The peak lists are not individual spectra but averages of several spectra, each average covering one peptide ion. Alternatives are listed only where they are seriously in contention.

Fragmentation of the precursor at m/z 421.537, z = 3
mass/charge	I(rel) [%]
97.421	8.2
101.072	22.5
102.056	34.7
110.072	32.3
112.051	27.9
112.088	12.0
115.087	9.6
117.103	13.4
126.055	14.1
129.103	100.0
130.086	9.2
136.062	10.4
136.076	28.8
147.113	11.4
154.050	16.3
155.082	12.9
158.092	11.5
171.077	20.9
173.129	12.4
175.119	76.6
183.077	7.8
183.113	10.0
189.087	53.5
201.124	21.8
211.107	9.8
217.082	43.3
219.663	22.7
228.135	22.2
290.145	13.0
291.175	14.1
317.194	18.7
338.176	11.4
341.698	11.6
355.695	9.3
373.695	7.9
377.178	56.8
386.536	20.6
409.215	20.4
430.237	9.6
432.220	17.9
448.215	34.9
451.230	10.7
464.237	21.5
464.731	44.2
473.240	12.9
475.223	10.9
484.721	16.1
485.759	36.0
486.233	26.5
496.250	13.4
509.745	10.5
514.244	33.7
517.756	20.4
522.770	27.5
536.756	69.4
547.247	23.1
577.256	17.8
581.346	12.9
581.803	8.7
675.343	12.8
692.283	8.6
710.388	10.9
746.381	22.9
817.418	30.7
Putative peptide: SD[Oxidation]VQAAKDDAAR
Probability correct: 99%
Mods: oxidation on D2; Molecular formula: C49H83N17O22; Monoisotopic mass: 1261.5899 Da; Share of listed intensity explained: 28%; Backbone bonds with an ion: 9 of 11; Protein match: Major outer membrane lipoprotein Lpp (lpp, P69776); Taxon: Escherichia coli; Residues whose order the peaks leave open: S1-D2
Labelled peaks: [(101.072, "immonium Q"), (112.088, "immonium R-NH3"), (158.092, "y(1)-NH3"), (175.119, "y(1)"), (317.194, "y(3)"), (338.176, "y(6)++"), (373.695, "y(7)++"), (409.215, "y(8)++"), (432.220, "y(4)"), (464.237, "y(9)-H2O++"), (464.731, "y(9)-NH3++"), (473.240, "y(9)++"), (522.770, "y(10)++"), (547.247, "y(5)"), (675.343, "y(6)"), (746.381, "y(7)"), (817.418, "y(8)")]

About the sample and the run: Sample: Escherichia coli. The peptide ions were fragmented by HCD.